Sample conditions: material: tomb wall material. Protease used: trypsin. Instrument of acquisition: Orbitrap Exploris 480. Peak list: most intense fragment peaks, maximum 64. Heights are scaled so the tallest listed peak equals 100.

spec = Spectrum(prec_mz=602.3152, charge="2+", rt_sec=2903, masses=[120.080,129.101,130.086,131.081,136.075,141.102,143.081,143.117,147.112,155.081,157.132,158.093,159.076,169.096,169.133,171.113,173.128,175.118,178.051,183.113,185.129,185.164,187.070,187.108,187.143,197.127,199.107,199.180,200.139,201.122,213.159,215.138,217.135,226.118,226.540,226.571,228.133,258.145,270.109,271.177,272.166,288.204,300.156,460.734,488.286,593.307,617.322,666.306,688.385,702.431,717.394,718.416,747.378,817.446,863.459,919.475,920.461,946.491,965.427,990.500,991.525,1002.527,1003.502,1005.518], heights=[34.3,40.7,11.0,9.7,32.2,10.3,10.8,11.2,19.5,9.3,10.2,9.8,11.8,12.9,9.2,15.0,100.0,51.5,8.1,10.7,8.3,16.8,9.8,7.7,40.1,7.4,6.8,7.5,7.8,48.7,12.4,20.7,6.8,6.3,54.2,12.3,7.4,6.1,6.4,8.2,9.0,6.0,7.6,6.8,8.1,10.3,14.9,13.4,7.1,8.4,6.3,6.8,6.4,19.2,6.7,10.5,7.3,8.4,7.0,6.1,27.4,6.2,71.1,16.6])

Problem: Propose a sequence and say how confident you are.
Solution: TVGETVEELAR
Reliability: 0.98
Competing matches: none

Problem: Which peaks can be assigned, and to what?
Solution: y1-NH3 (158.093), a2 (173.128), y1 (175.118), b2-H2O (183.113), b2 (201.122), b3 (258.145), y5-H2O 2+ (300.156), y4 (488.286), parent-H2O 2+ (593.307), y5 (617.322), y7 (817.446), y8 (946.491), y9 (1003.502)

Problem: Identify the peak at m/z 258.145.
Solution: m/z: 258.145 | Ion: b3 | Description: the first 3 residues (TVG), charge 1+